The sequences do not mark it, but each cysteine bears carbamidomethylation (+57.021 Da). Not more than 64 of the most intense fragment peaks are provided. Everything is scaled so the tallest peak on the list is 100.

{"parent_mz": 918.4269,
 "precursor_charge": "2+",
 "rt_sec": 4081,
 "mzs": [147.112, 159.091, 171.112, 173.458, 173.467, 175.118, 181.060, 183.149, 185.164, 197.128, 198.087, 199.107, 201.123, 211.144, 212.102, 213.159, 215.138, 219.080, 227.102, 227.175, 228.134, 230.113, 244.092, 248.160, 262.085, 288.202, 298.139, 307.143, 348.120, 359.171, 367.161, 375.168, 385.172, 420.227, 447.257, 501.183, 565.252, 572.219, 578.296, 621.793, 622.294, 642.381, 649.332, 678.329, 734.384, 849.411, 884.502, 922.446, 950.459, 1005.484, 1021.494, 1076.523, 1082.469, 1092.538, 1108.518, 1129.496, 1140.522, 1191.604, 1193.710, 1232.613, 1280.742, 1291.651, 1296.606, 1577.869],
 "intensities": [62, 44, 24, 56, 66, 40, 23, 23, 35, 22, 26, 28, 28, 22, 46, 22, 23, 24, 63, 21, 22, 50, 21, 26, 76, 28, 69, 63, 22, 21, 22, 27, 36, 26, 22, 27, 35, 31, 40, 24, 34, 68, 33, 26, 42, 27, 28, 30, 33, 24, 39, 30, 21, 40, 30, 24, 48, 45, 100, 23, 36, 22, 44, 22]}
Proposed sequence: GATFYGVAM(ox)CLTQICK - almost certain
Mods: oxidation on M9; Formula: C79H126N20O24S3; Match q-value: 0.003; Neutral mass: 1834.839 Da; Order not fixed by the main ion series: G1-T3, F4-Y5, G6-V7, A8-M9, C10-L11, T12-Q13
Fragment ions: y1 = 147.112; y2 = 307.143; y3 = 420.227; y5 = 649.332; y7 = 922.446; y9 = 1140.522; y11 = 1296.606; b3 = 230.113; y8-CH4SO = 1005.484; y9-CH4SO = 1076.523; y11-CH4SO = 1232.613; b3-H2O = 212.102; b4-H2O = 359.171; b7-H2O = 678.329

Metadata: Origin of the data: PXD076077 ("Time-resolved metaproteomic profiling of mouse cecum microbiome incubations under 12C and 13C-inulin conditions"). Mouse cecal microbial communities were incubated anaerobically in diluted medium with inulin, either unlabeled or uniformly 13C-labeled, to trace substrate assimilation into proteins by proteomic stable isotope probing. Samples were taken over a 24-hour time course (0–24 h) with biological replicates and analysed by label-free metaproteomics. Proteins were cut into peptides with trypsin. The instrument was Orbitrap Fusion, and the fragmentation method was HCD.